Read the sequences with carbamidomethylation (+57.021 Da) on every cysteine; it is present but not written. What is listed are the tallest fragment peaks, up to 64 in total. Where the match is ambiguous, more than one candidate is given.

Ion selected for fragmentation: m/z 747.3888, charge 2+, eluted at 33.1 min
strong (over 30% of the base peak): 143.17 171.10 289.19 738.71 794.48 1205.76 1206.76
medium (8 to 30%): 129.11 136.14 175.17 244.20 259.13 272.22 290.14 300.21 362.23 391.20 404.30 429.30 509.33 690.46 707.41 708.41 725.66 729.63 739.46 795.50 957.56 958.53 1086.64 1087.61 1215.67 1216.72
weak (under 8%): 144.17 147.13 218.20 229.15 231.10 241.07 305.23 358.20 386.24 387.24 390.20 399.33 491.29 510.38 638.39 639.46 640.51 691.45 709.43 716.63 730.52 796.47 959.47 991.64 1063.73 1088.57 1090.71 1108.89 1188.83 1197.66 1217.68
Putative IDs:
* RLEQLYSTVN(deam)NR 99%
Modifications: deamidation on N10
Molecular formula: C63H104N20O22
Theoretical neutral mass: 1492.7634 Da
Precursor error: -0.2 ppm
Backbone bonds with an ion: 5 of 11
Residues the ladder does not order: R1-E3, Q4-T8
Interpreted peaks:
- 129.11: a1
- 136.14: immonium Y
- 175.17: y1
- 272.22: y2-NH3
- 289.19: y2
- 386.24: y3-H2O
- 399.33: b3
- 404.30: y3
- 509.33: b4-H2O
- 738.71: p-H2O²⁺
- 991.64: b8
- 1090.71: b9
- 1188.83: b10-NH3
- 1205.76: b10
- 1206.76: b10 M+1

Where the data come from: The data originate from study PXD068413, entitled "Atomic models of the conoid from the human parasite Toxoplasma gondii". The sample was sourced from Toxoplasma gondii. The peptides come from proteins digested with trypsin. Spectra were acquired on Orbitrap Eclipse. Fragment tolerance: 0.5 m/z.